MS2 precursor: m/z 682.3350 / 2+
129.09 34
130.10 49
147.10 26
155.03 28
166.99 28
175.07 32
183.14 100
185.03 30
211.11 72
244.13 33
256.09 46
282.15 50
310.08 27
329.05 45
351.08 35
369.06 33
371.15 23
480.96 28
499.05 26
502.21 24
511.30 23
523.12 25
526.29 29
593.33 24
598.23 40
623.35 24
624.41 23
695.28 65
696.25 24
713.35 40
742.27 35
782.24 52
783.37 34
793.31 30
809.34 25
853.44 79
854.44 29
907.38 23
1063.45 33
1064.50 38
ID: TTPLASPSLS[Phospho]PGR
Probability: 0.95
PTMs: phosphorylation on S10
Bonds covered: 3 of 12
From protein: Protein ELYS (Ahctf1, Q8CJF7)
Location: 1209-1221
Protein's organism: Mus musculus
Measured neutral mass: 1362.655 Da
Peak identities:
853.44,y9-H3PO4
695.28,y7-H3PO4
782.24,y8-H3PO4
282.15,b3-H2O
329.05,y3
598.23,y6-H3PO4
1064.50,y10
783.37,y8-H3PO4+i
1063.45,y11-H3PO4
175.07,y1 or a2
793.31,y7
185.03,b2-H2O
854.44,y9-H3PO4+i
511.30,y5-H3PO4

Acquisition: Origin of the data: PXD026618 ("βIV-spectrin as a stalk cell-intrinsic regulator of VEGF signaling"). Species: Mus musculus. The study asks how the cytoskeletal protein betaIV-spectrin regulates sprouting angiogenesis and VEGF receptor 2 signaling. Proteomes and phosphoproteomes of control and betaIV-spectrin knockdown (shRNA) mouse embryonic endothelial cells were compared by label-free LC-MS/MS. Cell lysates in-gel digested with trypsin or in-solution digested with sequential TiO2/Fe-NTA phosphopeptide enrichment (n=3 per group); nanoLC-ESI-MS/MS positive mode on Orbitrap Fusion Lumos; Mascot/Scaffold search, Progenesis label-free quantification. Conditions of this sample: material: endothelial cells; extract: phosphopeptide enrichment, Fe-NTA. Which instrument? Orbitrap Fusion Lumos. Fragments were measured at unit resolution, so match them within 0.5 m/z.